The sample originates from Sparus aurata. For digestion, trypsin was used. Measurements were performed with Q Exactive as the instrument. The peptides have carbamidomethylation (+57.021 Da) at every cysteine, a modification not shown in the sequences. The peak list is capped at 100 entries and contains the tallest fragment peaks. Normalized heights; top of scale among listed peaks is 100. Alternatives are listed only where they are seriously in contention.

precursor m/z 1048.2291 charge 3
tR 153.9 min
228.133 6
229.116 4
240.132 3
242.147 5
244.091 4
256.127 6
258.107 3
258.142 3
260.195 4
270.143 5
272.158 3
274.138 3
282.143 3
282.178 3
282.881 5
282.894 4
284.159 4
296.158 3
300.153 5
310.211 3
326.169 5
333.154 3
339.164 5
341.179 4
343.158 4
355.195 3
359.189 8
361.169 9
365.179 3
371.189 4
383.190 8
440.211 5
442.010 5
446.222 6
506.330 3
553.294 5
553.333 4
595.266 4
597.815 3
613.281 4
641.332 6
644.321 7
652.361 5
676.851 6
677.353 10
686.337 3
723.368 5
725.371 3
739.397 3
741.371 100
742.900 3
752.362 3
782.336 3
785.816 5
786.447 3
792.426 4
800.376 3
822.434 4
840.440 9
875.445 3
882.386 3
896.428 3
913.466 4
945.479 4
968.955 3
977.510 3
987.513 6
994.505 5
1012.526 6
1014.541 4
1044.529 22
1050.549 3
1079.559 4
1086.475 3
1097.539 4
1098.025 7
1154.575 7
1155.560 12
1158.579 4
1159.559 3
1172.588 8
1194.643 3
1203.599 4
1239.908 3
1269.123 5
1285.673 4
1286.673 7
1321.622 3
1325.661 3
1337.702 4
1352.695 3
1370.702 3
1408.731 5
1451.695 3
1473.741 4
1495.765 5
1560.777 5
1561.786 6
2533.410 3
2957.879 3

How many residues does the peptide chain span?
Length: 31 residues.

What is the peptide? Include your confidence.
SSVSPDLNLVTVSALVSSTIQGFVPPTSPDK - good

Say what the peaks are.
| m/z | ion |
|---|---|
| 228.133 | internal LN |
| 229.116 | internal DL |
| 240.132 | internal VSA-H2O |
| 242.147 | internal IQ |
| 256.127 | b3-H2O |
| 258.142 | internal VSA |
| 272.158 | internal SAL |
| 274.138 | b3 |
| 284.159 | internal VSP |
| 296.158 | internal PPT |
| 326.169 | internal PDL |
| 333.154 | internal QGF |
| 341.179 | y3-H2O |
| 343.158 | b4-H2O |
| 359.189 | y3 |
| 361.169 | b4 |
| 371.189 | y7++ |
| 383.190 | internal PPTS |
| 440.211 | b5-H2O |
| 446.222 | y4 |
| 553.294 | internal PDLNL |
| 595.266 | internal PPTSPD |
| 644.321 | y6 |
| 652.361 | internal PDLNLV |
| 686.337 | b7 |
| 723.368 | y7-H2O |
| 741.371 | y7 |
| 800.376 | b8 |
| 822.434 | y8-H2O |
| 840.440 | y8 |
| 896.428 | b9-NH3 |
| 913.466 | b9 |
| 987.513 | y9 |
| 994.505 | b10-H2O |
| 1012.526 | b10 |
| 1044.529 | y10 |
| 1154.575 | y11-H2O |
| 1155.560 | y11-NH3 |
| 1172.588 | y11 |
| 1194.643 | b12-H2O |
| 1285.673 | y12 |
| 1352.695 | b14-H2O |
| 1370.702 | b14 |
| 1473.741 | y14 |
| 1560.777 | y15 |
| 1561.786 | y15 isotope |

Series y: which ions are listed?
y3, y4, y6, y7, y8, y9, y10, y11, y12, y14 and y15.

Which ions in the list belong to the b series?
b3, b4, b7, b8, b9, b10 and b14.